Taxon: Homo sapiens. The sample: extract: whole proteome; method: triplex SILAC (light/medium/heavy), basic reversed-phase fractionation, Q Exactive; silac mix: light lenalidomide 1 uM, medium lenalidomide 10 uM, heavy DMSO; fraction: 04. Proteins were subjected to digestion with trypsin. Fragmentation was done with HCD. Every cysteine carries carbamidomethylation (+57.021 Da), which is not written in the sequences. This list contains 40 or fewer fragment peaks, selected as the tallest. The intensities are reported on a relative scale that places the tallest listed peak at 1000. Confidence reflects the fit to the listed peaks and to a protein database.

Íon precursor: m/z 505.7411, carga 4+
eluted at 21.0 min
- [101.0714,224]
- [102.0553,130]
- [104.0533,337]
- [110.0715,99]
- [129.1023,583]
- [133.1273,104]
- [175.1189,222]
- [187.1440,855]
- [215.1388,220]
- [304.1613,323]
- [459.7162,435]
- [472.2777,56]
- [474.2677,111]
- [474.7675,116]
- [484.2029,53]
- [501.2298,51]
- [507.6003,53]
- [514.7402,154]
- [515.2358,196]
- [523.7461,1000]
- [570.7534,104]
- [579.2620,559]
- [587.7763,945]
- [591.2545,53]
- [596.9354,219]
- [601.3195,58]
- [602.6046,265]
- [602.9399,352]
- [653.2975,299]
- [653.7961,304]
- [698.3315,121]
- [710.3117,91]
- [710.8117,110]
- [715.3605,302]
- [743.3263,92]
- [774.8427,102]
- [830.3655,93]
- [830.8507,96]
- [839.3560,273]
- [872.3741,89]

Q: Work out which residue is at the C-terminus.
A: Arginine, written R.

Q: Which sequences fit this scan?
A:
- TLKEENMQQAREEEER, confident, 99%

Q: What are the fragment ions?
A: 175.1189 -> y1+ +R, 304.1613 -> y2+ +E, 459.7162 -> y7++, 523.7461 -> y8++ +Q, 587.7763 -> y9++ +Q, 653.2975 -> y10++ +M, 710.3117 -> y11++ +N, 774.8427 -> y12++ +E, 839.3560 -> y13++ +E, 602.6046 -> y14+++ +K, 215.1388 -> b2+ +TL, 472.2777 -> b4+ +KE, 601.3195 -> b5+ +E, 715.3605 -> b6+ +N, 830.3655 -> y6-NH3+, 514.7402 -> y8-H2O++, 515.2358 -> y8-NH3++, 579.2620 -> y9-NH3++, 830.8507 -> y13-NH3++, 698.3315 -> b6-NH3+, 187.1440 -> a2+, 501.2298 -> int(KEEN), 101.0714 -> Imm-Q, 102.0553 -> Imm-E, 104.0533 -> Imm-M, 602.9399 -> y14+++ iso1, 653.7961 -> y10++ iso1, 710.8117 -> y11++ iso1

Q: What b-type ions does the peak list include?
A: b2, b4, b5 and b6.

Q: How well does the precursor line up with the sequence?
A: Compared with the calculated m/z (505.7405), the error amounts to +1.3 ppm.